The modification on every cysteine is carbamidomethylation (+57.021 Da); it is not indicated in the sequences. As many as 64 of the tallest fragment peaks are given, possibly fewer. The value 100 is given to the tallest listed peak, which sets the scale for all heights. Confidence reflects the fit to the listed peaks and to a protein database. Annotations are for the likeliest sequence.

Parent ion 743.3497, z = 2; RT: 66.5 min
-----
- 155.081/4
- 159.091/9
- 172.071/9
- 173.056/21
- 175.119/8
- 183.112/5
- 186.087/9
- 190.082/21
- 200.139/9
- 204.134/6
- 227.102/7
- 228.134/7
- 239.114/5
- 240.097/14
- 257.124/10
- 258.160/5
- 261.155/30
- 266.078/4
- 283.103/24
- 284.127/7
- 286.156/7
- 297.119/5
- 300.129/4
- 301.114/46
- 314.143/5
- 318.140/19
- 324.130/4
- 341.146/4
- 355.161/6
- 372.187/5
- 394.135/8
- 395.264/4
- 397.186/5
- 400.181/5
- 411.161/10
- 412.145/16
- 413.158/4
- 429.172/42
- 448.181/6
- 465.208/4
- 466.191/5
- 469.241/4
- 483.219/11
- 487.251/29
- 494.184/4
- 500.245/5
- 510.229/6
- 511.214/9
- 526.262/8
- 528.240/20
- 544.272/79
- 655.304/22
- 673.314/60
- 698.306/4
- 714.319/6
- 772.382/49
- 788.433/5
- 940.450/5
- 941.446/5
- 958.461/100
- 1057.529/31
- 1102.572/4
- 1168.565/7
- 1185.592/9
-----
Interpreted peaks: y2 +GK (204.134), y3 +G (261.155), y5 +PE (487.251), y6 +G (544.272), y7 +E (673.314), y8 +V (772.382), y9 +W (958.461), y10 +V (1057.529), y11 +Q (1185.592), b2 +DG (173.056), b3 +Q (301.114), b4 +Q (429.172), b5 +V (528.240), b6 +W (714.319), y4-18 (372.187), y5-18 (469.241), y6-18 (526.262), y7-18 (655.304), y9-18 (940.450), y11-17 (1168.565), b3-18 (283.103), b4-18 (411.161), b4-17 (412.145), b5-18 (510.229), b5-17 (511.214), a5 (500.245), int(GP) (155.081), int(GQ) (186.087), int(QV-28) (200.139), int(PE) (227.102), int(QV) (228.134), int(QQ) (257.124), int(VW-28) (258.160), int(VW) (286.156), int(GQQ) (314.143), int(GPEG) (341.146), imm(W) (159.091), y9-18 iso1 (941.446)
Leading candidate: DGQQVWVEGPEGGK
Confidence: very high, 99%
Mods: none
Mass error: -3.2 ppm
Share of listed intensity explained: 80%
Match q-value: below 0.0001
Organism: Ruegeria pomeroyi
Precursor neutral mass: 1484.685 Da
Residues the ladder does not order: D1-G2, P10-E11, G13-K14

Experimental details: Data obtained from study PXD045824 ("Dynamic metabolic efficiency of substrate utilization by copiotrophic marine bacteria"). Species listed for the study: Alteromonas macleodii and Ruegeria pomeroyi DSS-3. Recorded for this sample: strain: DSS-3; material: cells; medium: glucose + acetate. The digest was prepared with trypsin. Measurements were performed with Orbitrap Fusion as the instrument.